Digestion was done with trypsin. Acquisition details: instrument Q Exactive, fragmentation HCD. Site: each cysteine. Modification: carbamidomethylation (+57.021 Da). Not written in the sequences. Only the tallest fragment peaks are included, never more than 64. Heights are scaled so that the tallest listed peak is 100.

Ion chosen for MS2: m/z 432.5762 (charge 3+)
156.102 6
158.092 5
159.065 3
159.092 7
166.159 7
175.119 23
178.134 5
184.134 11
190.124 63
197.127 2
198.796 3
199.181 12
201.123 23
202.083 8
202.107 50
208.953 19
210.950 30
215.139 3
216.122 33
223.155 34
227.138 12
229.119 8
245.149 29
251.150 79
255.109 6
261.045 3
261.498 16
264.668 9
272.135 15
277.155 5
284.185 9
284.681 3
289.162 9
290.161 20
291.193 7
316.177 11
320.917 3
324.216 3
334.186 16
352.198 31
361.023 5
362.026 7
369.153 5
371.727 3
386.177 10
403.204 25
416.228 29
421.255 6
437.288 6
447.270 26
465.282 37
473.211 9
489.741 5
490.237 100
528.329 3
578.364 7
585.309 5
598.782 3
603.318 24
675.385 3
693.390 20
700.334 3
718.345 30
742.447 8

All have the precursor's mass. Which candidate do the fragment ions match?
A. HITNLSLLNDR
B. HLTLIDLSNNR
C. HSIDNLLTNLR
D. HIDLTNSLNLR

(B)
Tally of matched b and y ions: 4 for A, 12 for B, 1 for C and 2 for D.

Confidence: 99%
Annotated peaks: 175.119: y1, 289.162: y2, 403.204: y3, 202.107: y3++, 490.237: y4, 603.318: y5, 718.345: y6, 251.150: b2, 352.198: b3, 465.282: b4, 578.364: b5, 693.390: b6, 158.092: y1-NH3, 272.135: y2-NH3, 386.177: y3-NH3, 473.211: y4-NH3, 585.309: y5-H2O, 700.334: y6-H2O, 334.186: b3-H2O, 447.270: b4-H2O, 675.385: b6-H2O, 223.155: a2, 437.288: a4, 197.127: LT-H2O internal, 201.123: LS internal, 202.083: SN internal, 215.139: LT internal, 229.119: ID internal